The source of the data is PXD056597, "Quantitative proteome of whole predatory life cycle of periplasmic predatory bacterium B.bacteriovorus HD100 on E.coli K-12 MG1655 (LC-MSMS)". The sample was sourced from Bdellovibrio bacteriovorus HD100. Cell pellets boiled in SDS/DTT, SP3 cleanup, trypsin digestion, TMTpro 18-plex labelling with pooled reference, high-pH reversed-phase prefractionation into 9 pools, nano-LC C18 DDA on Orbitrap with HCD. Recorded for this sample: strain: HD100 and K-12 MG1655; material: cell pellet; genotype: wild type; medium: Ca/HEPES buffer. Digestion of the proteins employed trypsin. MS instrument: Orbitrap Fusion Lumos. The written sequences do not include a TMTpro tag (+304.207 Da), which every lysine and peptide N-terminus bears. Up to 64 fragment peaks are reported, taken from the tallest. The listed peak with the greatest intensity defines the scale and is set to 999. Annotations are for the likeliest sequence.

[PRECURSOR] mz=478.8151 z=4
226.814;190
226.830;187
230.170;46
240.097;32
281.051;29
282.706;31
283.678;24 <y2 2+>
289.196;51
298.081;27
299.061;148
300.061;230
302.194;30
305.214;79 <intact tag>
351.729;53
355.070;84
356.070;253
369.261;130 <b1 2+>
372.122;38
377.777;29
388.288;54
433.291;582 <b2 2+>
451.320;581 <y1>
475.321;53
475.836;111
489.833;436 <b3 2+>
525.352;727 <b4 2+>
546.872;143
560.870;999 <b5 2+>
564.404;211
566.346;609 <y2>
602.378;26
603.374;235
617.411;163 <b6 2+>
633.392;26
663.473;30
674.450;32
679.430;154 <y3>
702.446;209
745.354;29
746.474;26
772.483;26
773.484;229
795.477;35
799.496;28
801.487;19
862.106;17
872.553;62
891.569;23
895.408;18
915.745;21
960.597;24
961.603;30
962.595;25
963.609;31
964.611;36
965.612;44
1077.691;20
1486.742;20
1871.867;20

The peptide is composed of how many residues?
It has 9 residues.

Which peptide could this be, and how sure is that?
{"KQIAALIDK": "confident, 99%"}
Further peaks fit a co-eluting peptide: LAGGVAVIK, 3+, precursor 479.32. Ions: y2 564.404, b4 603.374, y3 663.473, b5 702.446, b6 773.484, b7 872.553